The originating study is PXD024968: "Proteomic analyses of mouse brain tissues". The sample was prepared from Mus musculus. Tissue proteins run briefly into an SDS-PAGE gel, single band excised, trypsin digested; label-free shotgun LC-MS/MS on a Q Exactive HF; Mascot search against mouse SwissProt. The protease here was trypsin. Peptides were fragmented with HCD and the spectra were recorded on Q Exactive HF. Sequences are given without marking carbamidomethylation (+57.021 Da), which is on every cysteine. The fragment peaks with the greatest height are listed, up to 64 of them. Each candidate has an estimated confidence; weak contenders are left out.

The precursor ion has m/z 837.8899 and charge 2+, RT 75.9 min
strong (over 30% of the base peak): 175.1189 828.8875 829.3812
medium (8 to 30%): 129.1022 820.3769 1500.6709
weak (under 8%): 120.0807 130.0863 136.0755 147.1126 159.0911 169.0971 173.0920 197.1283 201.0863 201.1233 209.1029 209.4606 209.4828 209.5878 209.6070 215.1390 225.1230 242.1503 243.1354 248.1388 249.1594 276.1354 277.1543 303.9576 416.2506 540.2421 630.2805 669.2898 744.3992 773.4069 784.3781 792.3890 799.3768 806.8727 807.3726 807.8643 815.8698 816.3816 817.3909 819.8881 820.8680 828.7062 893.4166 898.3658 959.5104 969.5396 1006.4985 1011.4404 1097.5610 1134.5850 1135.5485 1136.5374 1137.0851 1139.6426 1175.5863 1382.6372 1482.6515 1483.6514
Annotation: 120.08 immonium F | 175.12 y1 | 197.13 int. LT-H2O | 215.14 int. LT | 225.12 int. EL-H2O | 243.14 int. EL | 248.14 a2 | 276.14 b2 | 540.24 b4 | 669.29 b5 | 828.89 prec-H2O++ | 829.38 prec-NH3++ | 893.42 y7 | 1006.50 y8 | 1097.56 b9 | 1135.55 y9 | 1382.64 y11-NH3 | 1482.65 b12-H2O | 1483.65 b12-NH3 | 1500.67 b12
Sequences that fit:
1) QFLEELLTTQCDR plus a sodium ion in place of a proton (+21.982 Da), site not determined, 90%